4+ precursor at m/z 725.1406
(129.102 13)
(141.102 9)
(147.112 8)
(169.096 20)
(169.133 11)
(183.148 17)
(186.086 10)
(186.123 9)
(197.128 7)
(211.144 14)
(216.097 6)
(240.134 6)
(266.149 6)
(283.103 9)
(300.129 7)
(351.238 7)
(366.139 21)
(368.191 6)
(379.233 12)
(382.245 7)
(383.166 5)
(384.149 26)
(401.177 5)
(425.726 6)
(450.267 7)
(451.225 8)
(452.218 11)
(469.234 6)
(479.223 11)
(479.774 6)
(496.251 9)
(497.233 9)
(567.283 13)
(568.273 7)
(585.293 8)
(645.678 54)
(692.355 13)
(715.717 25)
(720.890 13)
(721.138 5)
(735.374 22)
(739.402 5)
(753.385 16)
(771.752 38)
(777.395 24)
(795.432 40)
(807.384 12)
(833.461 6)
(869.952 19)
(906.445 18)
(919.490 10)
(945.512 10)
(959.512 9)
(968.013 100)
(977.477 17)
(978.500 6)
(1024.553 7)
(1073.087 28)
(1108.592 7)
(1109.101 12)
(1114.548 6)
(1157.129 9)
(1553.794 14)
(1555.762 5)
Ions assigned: 147.112 is y1+ +K, 692.355 is y7+, 807.384 is y8+ +D, 906.445 is y9+ +V, 977.477 is y10+ +A, 1114.548 is y11+ +H, 1553.794 is y15+, 777.395 is y15++, 869.952 is y17++ +GK, 919.490 is y18++ +V, 968.013 is y19++ +P, 645.678 is y19+++, 1024.553 is y20++ +L, 1073.087 is y21++ +P, 715.717 is y21+++, 1108.592 is y22++ +A, 739.402 is y22+++, 1157.129 is y23++ +P, 771.752 is y23+++, 795.432 is y24+++ +A, 186.086 is b2+ +QG, 300.129 is b3+ +N, 401.177 is b4+ +T, 585.293 is b6+ +IA, 753.385 is b8+ +PA, 129.102 is y1-H2O+, 959.512 is y19-NH3++, 283.103 is b3-NH3+, 383.166 is b4-H2O+, 384.149 is b4-NH3+, 496.251 is b5-H2O+, 497.233 is b5-NH3+, 567.283 is b6-H2O+, 568.273 is b6-NH3+, 735.374 is b8-H2O+, 945.512 is b10-H2O+, 720.890 is prec-NH3++++, 141.102 is internal-AP-CO, 169.096 is internal-AP, 169.133 is internal-PV-CO, 183.148 is internal-PL-CO, 186.123 is internal-GK, 197.128 is internal-PV, 211.144 is internal-PL, 216.097 is internal-NT, 240.134 is internal-APA, 266.149 is internal-PAP, 379.233 is internal-PAPL, 382.245 is internal-PVGK, 721.138 is prec-NH3++++ isotope, 1109.101 is y22++ isotope
Peptide: QGNTIAPAPLPVGKPLTQHAVDTSAQSAK, probability 99%
Chemical formula: C126H209N37O41
Monoisotopic mass: 2896.5407 Da
Matched intensity: 88%
Bond coverage: 18 of 28
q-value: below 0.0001
Source protein: RRM domain-containing protein (hrpc-1, Q9TZI2)
Location: 169-197
Precursor neutral mass: 2896.533 Da
Order not shown by the fragments: Q1-G2, G13-K14, P15-Q18, T23-A28

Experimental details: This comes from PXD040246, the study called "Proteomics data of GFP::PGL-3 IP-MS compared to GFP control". The sample was sourced from Caenorhabditis elegans. Experimental condition: material: embryos; treatment: heat stress (26 °C); extract: GFP-Trap immunoprecipitation. Proteins were subjected to digestion with trypsin. MS/MS on Orbitrap Exploris 480, fragmentation by HCD.